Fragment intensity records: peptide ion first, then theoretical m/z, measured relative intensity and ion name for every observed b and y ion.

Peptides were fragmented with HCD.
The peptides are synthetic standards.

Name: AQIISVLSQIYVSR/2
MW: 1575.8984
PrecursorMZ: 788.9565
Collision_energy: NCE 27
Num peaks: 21
175.119 2 y1
200.103 79 b2
262.151 15 y2
313.187 73 b3
361.219 15 y3
426.271 17 b4
513.303 8 b5
524.283 25 y4
612.372 13 b6
637.367 16 y5
725.456 7 b7
765.425 21 y6
812.488 3 b8
852.457 74 y7
940.546 3 b9
965.541 79 y8
1053.630 6 b10
1064.610 31 y9
1151.642 100 y10
1264.726 56 y11
1377.810 23 y12

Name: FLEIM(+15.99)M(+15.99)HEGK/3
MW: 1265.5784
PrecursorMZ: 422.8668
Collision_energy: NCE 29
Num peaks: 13
147.113 100 y1
204.134 90 y2
261.160 56 b2
333.177 41 y3
382.657 26 y6²⁺
439.199 75 y7²⁺
470.236 63 y4
503.720 47 y8²⁺
560.262 51 y9²⁺
617.271 42 y5
764.307 68 y6
877.391 40 y7
1006.433 10 y8

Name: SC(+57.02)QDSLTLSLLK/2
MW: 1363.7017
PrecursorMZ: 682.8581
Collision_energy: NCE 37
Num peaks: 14
147.113 48 y1
248.070 100 b2
260.197 52 y2
373.281 27 y3
376.129 9 b3
460.313 77 y4
491.155 9 b4
573.397 34 y5
578.188 3 b5
674.445 58 y6
787.529 21 y7
874.561 36 y8
989.588 45 y9
1117.646 24 y10

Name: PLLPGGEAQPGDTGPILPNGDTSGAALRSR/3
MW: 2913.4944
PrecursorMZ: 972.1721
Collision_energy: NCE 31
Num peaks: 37
175.119 3 y1
211.144 100 b2
262.151 2 y2
324.228 21 b3
421.281 2 b4
459.759 8 y9²⁺
531.336 1 y4
545.784 1 y11²⁺
651.331 17 y13²⁺
664.366 1 b7
707.873 5 y14²⁺
730.432 1 y7
735.404 2 b8
812.942 4 y16²⁺
817.464 1 y8
841.453 6 y17²⁺
863.462 3 b9
891.977 40 y18²⁺
918.512 19 y9
978.001 4 y20²⁺
1026.527 70 y21²⁺
1033.538 1 y10
1090.556 7 y22²⁺
1090.560 7 y11
1126.075 11 y23²⁺
1132.563 1 b12
1190.596 2 y24²⁺
1219.107 6 y25²⁺
1247.618 9 y26²⁺
1290.632 3 b14
1296.144 85 y27²⁺
1301.656 5 y13
1352.686 7 y28²⁺
1387.685 1 b15
1409.228 2 y29²⁺
1414.740 1 y14
1782.946 3 y18

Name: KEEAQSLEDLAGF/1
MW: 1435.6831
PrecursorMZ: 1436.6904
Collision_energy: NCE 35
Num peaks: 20
166.086 2 y1
223.108 3 y2
258.145 14 b2
294.145 5 y3
387.187 21 b3
407.229 1 y4
458.225 28 b4
522.256 2 y5
586.283 50 b5
651.298 4 y6
673.315 30 b6
786.399 47 b7
851.415 2 y8
915.442 45 b8
979.473 3 y9
1030.469 100 b9
1143.553 43 b10
1179.553 2 y11
1214.590 36 b11
1271.611 8 b12

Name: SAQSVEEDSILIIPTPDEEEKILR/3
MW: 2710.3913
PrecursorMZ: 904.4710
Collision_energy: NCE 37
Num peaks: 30
159.076 12 b2
175.119 9 y1
287.135 10 b3
288.203 5 y2
374.167 6 b4
401.287 3 y3
458.759 2 y7²⁺
473.235 3 b5
516.272 2 y8²⁺
529.382 12 y4
564.798 35 y9²⁺
602.278 3 b6
615.322 5 y10²⁺
658.425 9 y5
663.849 7 y11²⁺
720.391 3 y12²⁺
731.321 2 b7
787.467 8 y6
846.348 2 b8
916.510 23 y7
933.380 4 b9
1031.537 9 y8
1046.464 2 b10
1128.589 34 y9
1212.605 2 b22²⁺
1229.637 7 y10
1326.690 100 y11
1439.774 19 y12
1552.858 8 y13
1665.942 4 y14

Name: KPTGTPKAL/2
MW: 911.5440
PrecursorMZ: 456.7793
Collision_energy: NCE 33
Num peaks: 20
132.102 22 y1
203.139 37 y2
226.155 100 b2
265.171 1 y5²⁺
291.666 2 b6²⁺
327.203 8 b3
331.234 6 y3
355.713 5 b7²⁺
384.224 5 b4
391.232 18 b8²⁺
392.732 35 y8²⁺
428.287 57 y4
485.272 45 b5
529.334 4 y5
582.325 20 b6
586.356 13 y6
687.404 28 y7
710.420 28 b7
781.457 3 b8
784.456 70 y8

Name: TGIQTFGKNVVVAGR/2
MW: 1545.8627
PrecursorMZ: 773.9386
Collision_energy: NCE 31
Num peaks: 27
159.076 7 b2
175.119 10 y1
232.140 13 y2
272.160 22 b3
303.178 26 y3
400.219 19 b4
402.246 25 y4
450.275 3 y9²⁺
501.314 19 y5
523.809 7 y10²⁺
574.333 15 y11²⁺
600.383 15 y6
638.362 37 y12²⁺
648.335 5 b6
694.904 17 y13²⁺
705.357 3 b7
714.426 49 y7
723.415 16 y14²⁺
833.452 2 b8
842.521 21 y8
899.542 100 y9
947.495 4 b9
1046.611 90 y10
1145.631 5 b11
1147.658 88 y11
1244.700 3 b12
1275.717 30 y12

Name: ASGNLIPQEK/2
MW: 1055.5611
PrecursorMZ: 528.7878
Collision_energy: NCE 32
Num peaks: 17
147.113 2 y1
159.076 9 b2
216.098 1 b3
276.155 6 y2
330.141 5 b4
404.214 3 y3
421.243 1 y7²⁺
443.225 8 b5
493.269 1 y9²⁺
501.267 100 y4
556.309 2 b6
614.351 24 y5
727.435 8 y6
841.478 3 y7
898.499 9 y8
910.463 1 b9
985.531 1 y9

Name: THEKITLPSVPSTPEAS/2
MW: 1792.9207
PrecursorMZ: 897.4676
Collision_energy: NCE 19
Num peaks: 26
239.114 5 b2
368.156 2 b3
403.182 42 y4
496.251 2 b4
504.230 4 y5
553.814 1 b10²⁺
609.336 6 b5
688.315 100 y7
696.380 5 b13²⁺
710.383 8 b6
787.383 5 y8
809.428 11 b15²⁺
823.467 71 b7
844.946 24 b16²⁺
846.944 1 y16²⁺
874.415 2 y9
920.520 3 b8
971.468 70 y10
1007.552 4 b9
1084.552 5 y11
1106.620 72 b10
1185.600 3 y12
1203.673 1 b11
1290.705 2 b12
1391.753 25 b13
1555.821 2 y15

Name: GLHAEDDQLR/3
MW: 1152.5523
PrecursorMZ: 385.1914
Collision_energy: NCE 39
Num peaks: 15
144.605 1 y2²⁺
154.589 1 b3²⁺
171.113 2 b2
175.119 100 y1
254.629 1 b5²⁺
288.203 68 y2
308.172 67 b3
379.209 25 b4
416.262 27 y3
508.251 12 b5
531.289 9 y4
623.278 6 b6
646.315 2 y5
738.305 2 b7
846.395 1 y7

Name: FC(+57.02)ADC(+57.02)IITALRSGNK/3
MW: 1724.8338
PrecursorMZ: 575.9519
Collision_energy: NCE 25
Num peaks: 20
147.113 1 y1
261.156 1 y2
308.106 21 b2
373.219 1 y7²⁺
379.143 2 b3
405.209 1 y4
423.743 2 y8²⁺
480.285 2 y9²⁺
494.170 1 b4
536.827 2 y10²⁺
561.310 1 y5
616.843 6 y11²⁺
654.201 1 b5
674.356 18 y12²⁺
709.875 100 y13²⁺
745.432 2 y7
767.285 3 b6
789.890 28 y14²⁺
846.479 7 y8
959.563 3 y9

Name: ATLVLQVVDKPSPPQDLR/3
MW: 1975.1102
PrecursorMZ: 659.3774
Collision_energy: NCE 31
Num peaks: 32
173.092 17 b2
175.119 5 y1
286.176 26 b3
288.203 57 y2
314.674 2 y5²⁺
363.201 18 y6²⁺
385.245 22 b4
403.230 2 y3
455.243 5 y8²⁺
498.329 4 b5
519.291 12 y9²⁺
531.289 3 y4
576.804 7 y10²⁺
626.338 17 y11²⁺
628.341 13 y5
675.872 27 y12²⁺
725.394 29 y6
739.902 25 y13²⁺
787.451 3 b15²⁺
796.444 65 y14²⁺
812.426 11 y7
824.524 1 b8
845.978 34 y15²⁺
902.520 20 y16²⁺
909.479 100 y8
939.551 1 b9
953.044 1 y17²⁺
1037.574 13 y9
1152.601 15 y10
1251.669 9 y11
1350.738 5 y12
1478.796 1 y13